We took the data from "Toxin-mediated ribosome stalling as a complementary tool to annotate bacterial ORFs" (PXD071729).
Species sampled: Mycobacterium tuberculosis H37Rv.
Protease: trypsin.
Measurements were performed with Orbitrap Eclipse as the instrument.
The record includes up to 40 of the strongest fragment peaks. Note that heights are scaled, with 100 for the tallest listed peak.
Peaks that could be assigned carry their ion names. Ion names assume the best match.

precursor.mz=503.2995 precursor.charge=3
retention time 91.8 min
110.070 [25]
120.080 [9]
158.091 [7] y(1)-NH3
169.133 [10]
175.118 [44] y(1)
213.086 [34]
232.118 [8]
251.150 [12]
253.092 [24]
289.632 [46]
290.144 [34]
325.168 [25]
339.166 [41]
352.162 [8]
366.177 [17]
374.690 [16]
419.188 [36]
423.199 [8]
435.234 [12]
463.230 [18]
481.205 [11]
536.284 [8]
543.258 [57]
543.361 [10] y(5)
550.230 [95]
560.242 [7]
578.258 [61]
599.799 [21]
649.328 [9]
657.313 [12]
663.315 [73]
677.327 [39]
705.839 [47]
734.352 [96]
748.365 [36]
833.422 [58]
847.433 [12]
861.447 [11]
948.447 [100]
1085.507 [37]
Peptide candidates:
1. LTELPAGSPVAVVVR (prob. 60%)
Observed mass: 1506.877 Da
Likely interfering peptide: VPDIHDVALMEDR (3+, m/z 503.92): y(2) 290.144, y(3) 419.188, y(4) 550.230, y(5) 663.315, b(6) 677.327, y(6) 734.352, y(7) 833.422, b(8) 847.433, y(8) 948.447, y(9) 1085.507